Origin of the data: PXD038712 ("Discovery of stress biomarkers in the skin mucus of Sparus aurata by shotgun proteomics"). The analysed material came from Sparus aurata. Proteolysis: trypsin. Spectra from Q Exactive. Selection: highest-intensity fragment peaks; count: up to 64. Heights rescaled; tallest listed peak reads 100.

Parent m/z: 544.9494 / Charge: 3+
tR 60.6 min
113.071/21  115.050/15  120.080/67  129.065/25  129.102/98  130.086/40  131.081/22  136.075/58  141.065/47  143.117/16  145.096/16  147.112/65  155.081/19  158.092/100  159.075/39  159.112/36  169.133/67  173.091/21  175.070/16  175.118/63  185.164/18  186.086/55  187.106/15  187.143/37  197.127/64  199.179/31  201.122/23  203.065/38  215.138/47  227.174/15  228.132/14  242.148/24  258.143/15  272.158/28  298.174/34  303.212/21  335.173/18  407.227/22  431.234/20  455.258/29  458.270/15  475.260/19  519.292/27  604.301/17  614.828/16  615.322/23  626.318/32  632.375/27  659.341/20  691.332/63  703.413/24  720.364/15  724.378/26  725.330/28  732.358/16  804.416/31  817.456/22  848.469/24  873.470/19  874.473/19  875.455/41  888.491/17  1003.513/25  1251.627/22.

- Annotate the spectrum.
  - 147.11: y1
- 303.21: y2
- 475.26: y4
- 604.30: y5
- 691.33: y6
- 804.42: y7
- 875.46: y8
- 1003.51: y9
- 1251.63: y11
- 626.32: y11^2
- 724.38: y13^2
- 186.09: b2
- 129.10: y1-H2O
- 130.09: y1-NH3
- 158.09: a2
- 272.16: int(ALS)
- 298.17: int(PVT)
- 120.08: imm F

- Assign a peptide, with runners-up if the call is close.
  {"NAPVTFQALSEGDRK": 0.99}

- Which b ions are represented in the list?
  b2.

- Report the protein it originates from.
  Oligophrenin 1 (OPHN1, A0A671WTV3), residues 343 to 357.